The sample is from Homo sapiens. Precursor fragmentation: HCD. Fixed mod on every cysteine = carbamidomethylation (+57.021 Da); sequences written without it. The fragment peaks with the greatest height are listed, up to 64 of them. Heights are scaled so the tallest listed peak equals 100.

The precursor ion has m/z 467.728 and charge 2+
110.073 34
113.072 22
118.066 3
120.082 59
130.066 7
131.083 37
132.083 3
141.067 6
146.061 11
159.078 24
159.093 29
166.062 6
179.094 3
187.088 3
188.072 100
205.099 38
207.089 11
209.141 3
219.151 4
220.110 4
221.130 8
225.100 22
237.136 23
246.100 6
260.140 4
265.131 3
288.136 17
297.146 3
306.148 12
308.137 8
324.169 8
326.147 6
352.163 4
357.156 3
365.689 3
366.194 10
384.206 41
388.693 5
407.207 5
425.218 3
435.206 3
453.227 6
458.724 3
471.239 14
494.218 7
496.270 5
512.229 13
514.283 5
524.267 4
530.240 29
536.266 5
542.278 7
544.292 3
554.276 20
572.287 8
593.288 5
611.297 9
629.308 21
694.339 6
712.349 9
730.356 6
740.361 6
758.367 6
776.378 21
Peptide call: GTFVHSTW (99%)
PTMs: none | Chemical formula: C44H59N11O12 | Theoretical neutral mass: 933.4345 Da | Cleavages seen: 6 of 7 | Neutral mass: 933.441 Da | Stretches of unproven order: G1-T2
Peak labels: imm(H) 110.073, imm(F) 120.082, a2 131.083, b2-H2O 141.067, b2 159.078, imm(W) 159.093, y1-H2O 187.088, y1 205.099, HS-H2O internal 207.089, VH-CO internal 209.141, HS internal 225.100, VH internal 237.136, b3-H2O 288.136, b3 306.148, HST-H2O internal 308.137, VHS internal 324.169, HST internal 326.147, FVH internal 384.206, y6 2+ 388.693, VHST internal 425.218, prec-H2O 2+ 458.724, FVHS internal 471.239, y4-H2O 512.229, a5 514.283, b5-H2O 524.267, y4 530.240, b5 542.278, b6-H2O 611.297, b6 629.308, b7-H2O 712.349, b7 730.356, y6-H2O 758.367, y6 776.378